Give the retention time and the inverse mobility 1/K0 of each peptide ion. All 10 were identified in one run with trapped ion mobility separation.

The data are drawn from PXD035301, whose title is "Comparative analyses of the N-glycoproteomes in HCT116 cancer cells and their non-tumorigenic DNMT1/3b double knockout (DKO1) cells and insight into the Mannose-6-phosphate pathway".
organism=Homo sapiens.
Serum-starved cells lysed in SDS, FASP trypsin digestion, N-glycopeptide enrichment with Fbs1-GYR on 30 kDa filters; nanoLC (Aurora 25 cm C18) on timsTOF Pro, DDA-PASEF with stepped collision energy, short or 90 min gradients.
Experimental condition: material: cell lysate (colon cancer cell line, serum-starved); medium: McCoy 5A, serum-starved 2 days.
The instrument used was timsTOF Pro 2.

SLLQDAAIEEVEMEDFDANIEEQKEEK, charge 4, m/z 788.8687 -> 1/K0 0.975, RT 46.1 min
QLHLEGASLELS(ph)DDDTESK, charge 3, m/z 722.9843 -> 1/K0 0.877, RT 32.8 min
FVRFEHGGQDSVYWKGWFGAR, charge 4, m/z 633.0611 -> 1/K0 0.911, RT 34.4 min
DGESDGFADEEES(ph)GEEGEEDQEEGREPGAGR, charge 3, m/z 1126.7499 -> 1/K0 1.024, RT 21.9 min
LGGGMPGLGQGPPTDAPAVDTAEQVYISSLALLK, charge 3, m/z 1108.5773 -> 1/K0 1.228, RT 51.7 min
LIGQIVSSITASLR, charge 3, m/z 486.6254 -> 1/K0 0.820, RT 47.7 min
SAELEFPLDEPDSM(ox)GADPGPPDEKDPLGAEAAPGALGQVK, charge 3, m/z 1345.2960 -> 1/K0 1.184, RT 42.4 min
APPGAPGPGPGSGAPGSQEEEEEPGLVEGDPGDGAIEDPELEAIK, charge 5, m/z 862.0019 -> 1/K0 1.074, RT 40.5 min
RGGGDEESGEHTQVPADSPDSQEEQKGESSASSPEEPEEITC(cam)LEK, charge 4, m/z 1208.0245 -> 1/K0 1.023, RT 23.0 min
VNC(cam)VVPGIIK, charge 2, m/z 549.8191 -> 1/K0 0.855, RT 27.3 min